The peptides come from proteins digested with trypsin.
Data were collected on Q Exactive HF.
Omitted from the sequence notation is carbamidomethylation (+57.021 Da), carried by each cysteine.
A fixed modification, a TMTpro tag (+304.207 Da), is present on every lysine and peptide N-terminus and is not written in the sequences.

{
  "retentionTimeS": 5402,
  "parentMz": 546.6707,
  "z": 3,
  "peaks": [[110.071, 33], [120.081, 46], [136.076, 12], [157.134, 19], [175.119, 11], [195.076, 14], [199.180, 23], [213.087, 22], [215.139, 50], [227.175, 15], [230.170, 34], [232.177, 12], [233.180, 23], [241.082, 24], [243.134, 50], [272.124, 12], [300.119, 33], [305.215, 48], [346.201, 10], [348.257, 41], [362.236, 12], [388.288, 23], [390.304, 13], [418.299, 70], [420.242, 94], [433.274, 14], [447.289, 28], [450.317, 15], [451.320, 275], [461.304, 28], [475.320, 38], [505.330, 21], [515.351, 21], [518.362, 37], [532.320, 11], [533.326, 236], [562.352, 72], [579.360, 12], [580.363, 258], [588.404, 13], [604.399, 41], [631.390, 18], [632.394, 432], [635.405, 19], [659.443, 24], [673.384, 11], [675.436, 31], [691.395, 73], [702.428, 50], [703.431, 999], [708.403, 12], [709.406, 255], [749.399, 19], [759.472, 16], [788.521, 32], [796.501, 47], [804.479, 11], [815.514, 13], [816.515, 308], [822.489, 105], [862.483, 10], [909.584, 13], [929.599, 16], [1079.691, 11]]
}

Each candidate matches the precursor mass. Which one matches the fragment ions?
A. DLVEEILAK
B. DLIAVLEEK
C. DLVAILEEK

Result: C, DLVAILEEK. Matches (b and y ions) = 4 for A, 8 for B and 10 for C.

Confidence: 0.99
Ions assigned:
199.180	internal IL-CO
215.139	internal LE-CO
227.175	internal IL
243.134	internal LE
305.215	tag ion
346.201	y3-H2O++
420.242	b1
451.320	y1
505.330	a2
533.326	b2
562.352	y2-H2O
580.363	y2
604.399	a3
632.394	b3
675.436	a4
691.395	y3-H2O
703.431	b4
709.406	y3
788.521	a5
804.479	y4-H2O
816.515	b5
822.489	y4
929.599	b6